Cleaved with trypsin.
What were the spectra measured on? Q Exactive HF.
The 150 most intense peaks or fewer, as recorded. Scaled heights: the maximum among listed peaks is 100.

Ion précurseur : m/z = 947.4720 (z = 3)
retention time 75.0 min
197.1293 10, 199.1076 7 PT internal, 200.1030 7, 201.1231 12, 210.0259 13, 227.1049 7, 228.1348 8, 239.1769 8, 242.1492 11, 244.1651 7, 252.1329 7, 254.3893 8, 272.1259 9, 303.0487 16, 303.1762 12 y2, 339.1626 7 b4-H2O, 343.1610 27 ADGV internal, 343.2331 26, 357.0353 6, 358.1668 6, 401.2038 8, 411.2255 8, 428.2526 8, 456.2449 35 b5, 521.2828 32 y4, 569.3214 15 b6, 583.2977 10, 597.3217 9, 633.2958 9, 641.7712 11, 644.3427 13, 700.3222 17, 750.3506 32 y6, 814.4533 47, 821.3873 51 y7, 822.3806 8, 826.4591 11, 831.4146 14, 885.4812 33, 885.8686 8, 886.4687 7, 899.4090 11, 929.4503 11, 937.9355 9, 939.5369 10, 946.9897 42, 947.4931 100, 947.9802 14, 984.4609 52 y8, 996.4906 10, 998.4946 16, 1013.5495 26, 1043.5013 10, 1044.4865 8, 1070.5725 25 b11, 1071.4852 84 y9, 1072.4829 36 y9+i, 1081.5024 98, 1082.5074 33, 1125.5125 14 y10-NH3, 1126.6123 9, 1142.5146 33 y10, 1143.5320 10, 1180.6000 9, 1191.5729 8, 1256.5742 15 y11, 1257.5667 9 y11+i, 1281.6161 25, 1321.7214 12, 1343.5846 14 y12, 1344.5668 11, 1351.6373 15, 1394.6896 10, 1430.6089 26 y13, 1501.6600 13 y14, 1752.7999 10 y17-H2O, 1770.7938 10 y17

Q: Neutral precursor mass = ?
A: 2839.394 Da, found by subtracting 1.00728 from the m/z and multiplying the difference by 3.

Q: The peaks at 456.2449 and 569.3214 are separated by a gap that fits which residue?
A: The gap comes to 113.0765. The residue that fits is leucine or isoleucine (L/I), residue mass 113.0841.

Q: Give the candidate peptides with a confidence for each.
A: IADGVIATSELPTAASSNASYANDAFQR (good, 90%)

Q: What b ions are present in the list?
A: b5, b6 and b11.

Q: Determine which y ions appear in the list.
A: y2, y4, y6, y7, y8, y9, y10, y11, y12, y13, y14 and y17.

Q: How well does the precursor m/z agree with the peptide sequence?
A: A theoretical m/z of 947.4614 puts the error at +11.2 ppm.

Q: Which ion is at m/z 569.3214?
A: At m/z 569.3214 the ion is b6, which denotes the first 6 residues (IADGVI), charge 1+.